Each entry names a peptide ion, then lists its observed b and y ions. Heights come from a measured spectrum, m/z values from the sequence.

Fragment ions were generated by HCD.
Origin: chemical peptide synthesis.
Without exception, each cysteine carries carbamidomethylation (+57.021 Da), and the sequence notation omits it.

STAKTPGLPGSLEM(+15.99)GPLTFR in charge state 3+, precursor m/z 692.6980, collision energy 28
175.119, 7 y1
189.087, 5 b2
317.190, 4 y5++
322.187, 14 y2
378.716, 1 b8++
388.219, 6 b4
419.218, 6 y7++
423.235, 18 y3
427.243, 1 b9++
455.753, 4 b10++
483.739, 4 y8++
489.267, 12 b5
499.269, 6 b11++
536.319, 1 y4
540.281, 6 y9++
555.811, 1 b12++
583.797, 1 y10++
620.333, 7 b13++
633.372, 22 y5
643.341, 11 b7
660.834, 100 y12++
690.393, 56 y6
693.850, 3 b14++
756.425, 77 b8
794.414, 4 y15++
827.429, 3 b17++
837.429, 42 y7
910.499, 6 b10
944.503, 3 y18++
966.471, 43 y8
997.531, 11 b11
1079.555, 10 y9
1110.615, 6 b12
1166.587, 4 y10
1223.609, 8 y11
1239.658, 3 b13
1320.662, 6 y12

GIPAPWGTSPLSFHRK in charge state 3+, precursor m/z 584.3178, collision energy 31
147.113, 1 y1
171.113, 4 b2
268.166, 3 b3
294.174, 1 y4++
303.214, 2 y2
337.690, 2 y5++
339.203, 1 b4
440.273, 4 y3
442.759, 8 y7++
486.275, 3 y8++
536.799, 2 y9++
565.309, 29 y10++
587.341, 4 y4
658.349, 30 y11++
674.373, 12 y5
706.875, 100 y12++
742.394, 13 y13++
787.457, 2 y6
790.920, 18 y14++
884.510, 14 y7
971.542, 6 y8
1072.590, 4 y9
1129.611, 13 y10
1315.691, 3 y11
1412.743, 2 y12

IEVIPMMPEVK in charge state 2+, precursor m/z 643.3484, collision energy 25
243.134, 30 b2
342.202, 54 b3
416.209, 10 y7++
455.286, 13 b4
472.277, 5 y4
472.751, 2 y8++
734.358, 1 y6
831.410, 100 y7
944.494, 13 y8
1043.563, 18 y9
1172.605, 1 y10

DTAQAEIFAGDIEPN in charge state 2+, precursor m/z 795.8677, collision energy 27
133.061, 12 y1
230.114, 100 y2
359.156, 6 y3
416.178, 3 b4
487.215, 6 b5
616.257, 10 b6
715.326, 6 y7
729.341, 11 b7
862.394, 6 y8
876.410, 4 b8
947.447, 5 b9
1004.468, 4 b10
1361.622, 3 b13

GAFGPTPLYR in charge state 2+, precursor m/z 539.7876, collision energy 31
129.066, 5 b2
175.119, 7 y1
276.134, 12 b3
325.187, 2 y5++
333.156, 11 b4
338.182, 4 y2
373.713, 34 y6++
402.224, 4 y7++
451.266, 3 y3
475.758, 4 y8++
548.319, 76 y4
649.367, 13 y5
746.420, 90 y6
803.441, 100 y7
950.509, 11 y8